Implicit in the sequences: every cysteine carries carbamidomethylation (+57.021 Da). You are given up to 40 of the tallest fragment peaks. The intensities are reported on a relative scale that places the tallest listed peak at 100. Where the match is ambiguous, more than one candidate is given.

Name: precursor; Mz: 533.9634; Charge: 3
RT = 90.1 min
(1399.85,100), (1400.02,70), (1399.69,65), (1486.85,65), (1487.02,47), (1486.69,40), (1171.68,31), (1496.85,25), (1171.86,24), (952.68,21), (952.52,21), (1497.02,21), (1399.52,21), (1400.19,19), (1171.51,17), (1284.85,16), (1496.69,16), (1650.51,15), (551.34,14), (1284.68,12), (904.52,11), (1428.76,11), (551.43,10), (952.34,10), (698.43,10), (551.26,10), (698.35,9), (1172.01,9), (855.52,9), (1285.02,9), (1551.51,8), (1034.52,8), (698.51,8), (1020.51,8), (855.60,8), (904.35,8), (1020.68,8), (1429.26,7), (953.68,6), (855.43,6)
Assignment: LSDIAIEINHLSFK, 0.90
Theoretical neutral mass: 1598.8668 Da
Mass error: +1.0 ppm
Share of listed intensity explained: 28%
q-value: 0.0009
Protein match: Energy-coupling factor transporter ATP-binding protein EcfA1 (ecfA1, Q6MSQ1)
Neutral mass: 1598.868 Da
Stretches of unproven order: I6-I8, N9-K14
Explained peaks: 551.26: y9++ | 855.52: b8 | 1171.68: y10 | 1284.85: y11 | 1399.85: y12 | 1486.85: y13

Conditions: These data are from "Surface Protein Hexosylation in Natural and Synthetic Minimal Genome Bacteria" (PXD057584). The study's record names Mycoplasmoides genitalium G37 and Mycoplasma mycoides subsp. capri str. GM12. The study tests whether the surface protein hexosylation system, which uses hexoses cleaved from exogenous oligosaccharides, is conserved in minimal-genome mycoplasmas, including the synthetic minimal bacterium JCVI-Syn3A. Membrane-enriched proteins were digested and analysed by LC-MS/MS to find hexosylated peptides and sites. Sample conditions: strain: JCVI-Syn3A; material: membrane-enriched cell fraction; genotype: synthetic minimal genome; medium: SP4 medium with 3 mg/mL maltose; time: stationary phase; extract: trypsin/Lys-C digest, C18 cleanup. enzyme=trypsin. Tandem mass spectra were obtained on LTQ Orbitrap Velos Pro. MS2 resolution: low (0.5 m/z tolerance).